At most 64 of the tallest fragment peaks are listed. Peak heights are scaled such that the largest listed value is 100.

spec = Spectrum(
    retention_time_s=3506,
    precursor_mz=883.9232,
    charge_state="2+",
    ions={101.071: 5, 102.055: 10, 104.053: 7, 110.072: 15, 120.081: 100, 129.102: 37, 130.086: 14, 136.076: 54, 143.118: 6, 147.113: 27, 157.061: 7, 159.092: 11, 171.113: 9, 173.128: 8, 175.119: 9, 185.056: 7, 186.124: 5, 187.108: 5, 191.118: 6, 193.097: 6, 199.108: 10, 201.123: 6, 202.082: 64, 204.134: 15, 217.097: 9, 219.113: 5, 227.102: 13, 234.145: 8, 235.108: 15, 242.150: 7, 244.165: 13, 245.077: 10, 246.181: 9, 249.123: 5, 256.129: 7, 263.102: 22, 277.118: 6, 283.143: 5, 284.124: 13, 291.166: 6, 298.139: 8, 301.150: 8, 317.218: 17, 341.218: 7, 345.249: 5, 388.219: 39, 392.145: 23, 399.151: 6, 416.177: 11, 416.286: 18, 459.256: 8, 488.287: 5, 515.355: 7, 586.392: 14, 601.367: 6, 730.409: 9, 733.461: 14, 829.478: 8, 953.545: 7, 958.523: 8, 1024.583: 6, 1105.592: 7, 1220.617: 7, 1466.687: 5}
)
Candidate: SNVDMDFEVENAVLGK (confidence 90%)
Chemical formula: C75H119N19O28S | Precursor error: +7.1 ppm | Source protein: Coagulation factor XIII A chain (F13A1, P00488) | Location: 517-532 | Protein's organism: Homo sapiens | Neutral mass: 1765.832 Da
Annotated peaks: 102.055 Imm-E | 104.053 Imm-M | 120.081 Imm-F | 129.102 y(1)-H2O | 130.086 y(1)-NH3 | 143.118 AV-CO internal | 147.113 y(1) | 171.113 AV internal | 185.056 b(2)-NH3 | 186.124 y(2)-H2O | 187.108 y(2)-NH3 | 202.082 b(2) | 204.134 y(2) | 235.108 DF-CO internal | 249.123 FE-CO internal | 263.102 DF internal | 277.118 FE internal | 283.143 b(3)-H2O | 284.124 b(3)-NH3 | 301.150 b(3) | 317.218 y(3) | 341.218 AVLG internal | 392.145 DFE internal | 399.151 b(4)-NH3 | 416.177 b(4) | 416.286 y(4) | 601.367 y(6) | 730.409 y(7) | 829.478 y(8) | 958.523 y(9) | 1105.592 y(10) | 1220.617 y(11) | 1466.687 y(13)

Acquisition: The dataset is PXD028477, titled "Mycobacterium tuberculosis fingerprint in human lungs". The study covers Homo sapiens and Mycobacterium tuberculosis H37Rv. Sample details: material: exhaled breath condensate; extract: total protein, trypsin digest. The enzyme used for digestion was trypsin. The instrument used was Q Exactive HF-X.